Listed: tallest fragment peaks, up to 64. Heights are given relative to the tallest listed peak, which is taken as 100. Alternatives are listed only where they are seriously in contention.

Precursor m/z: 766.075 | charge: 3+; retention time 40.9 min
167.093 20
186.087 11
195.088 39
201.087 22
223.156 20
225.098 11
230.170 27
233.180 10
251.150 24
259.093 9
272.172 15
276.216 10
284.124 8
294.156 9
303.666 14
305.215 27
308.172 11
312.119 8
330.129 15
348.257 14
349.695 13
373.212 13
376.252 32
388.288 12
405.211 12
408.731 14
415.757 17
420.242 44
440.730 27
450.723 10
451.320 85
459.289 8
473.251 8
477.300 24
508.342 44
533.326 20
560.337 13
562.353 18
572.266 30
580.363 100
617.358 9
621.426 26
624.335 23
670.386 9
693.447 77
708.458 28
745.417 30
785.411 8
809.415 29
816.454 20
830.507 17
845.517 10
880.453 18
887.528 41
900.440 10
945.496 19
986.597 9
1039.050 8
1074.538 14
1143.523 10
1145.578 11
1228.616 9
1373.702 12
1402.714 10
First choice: [TMTpro]-ATM[Oxidation]GQAEEATVGHIEK[TMTpro] - 99%
Intensity explained: 53%
Cleavages seen: 11 of 15
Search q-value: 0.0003
Protein: A-kinase anchor protein 5 (Akap5, P24587)
Position in protein: 412-427
Taxon: Rattus norvegicus
Precursor neutral mass: 2295.203 Da
Order taken from the database: G4-Q5, E7-T10
Ions assigned:
- 580.363: y2
- 451.320: y1
- 693.447: y3
- 887.528: y5
- 376.252: b1
- 745.417: b5-CH4SO
- 809.415: b5
- 305.215: cleaved tag
- 477.300: b2
- 624.335: b3
- 816.454: b6-CH4SO
- 945.496: b7-CH4SO
- 562.353: y2-H2O
- 880.453: b6
- 830.507: y4
- 415.757: y4++
- 330.129: int AEE
- 1074.538: b8-CH4SO
- 348.257: a1
- 560.337: b3-CH4SO
- 1145.578: b9-CH4SO
- 308.172: int GHI
- 1402.714: b12-CH4SO
- 986.597: y6
- 294.156: int VGH
- 617.358: b4-CH4SO
- 459.289: b2-H2O
- 312.119: int AEE-H2O

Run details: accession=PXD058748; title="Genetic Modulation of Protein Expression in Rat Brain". Species of origin: Rattus norvegicus. Recorded for this sample: material: whole brain. Protein digestion was performed with trypsin. How were the spectra acquired? On Orbitrap Fusion, using HCD.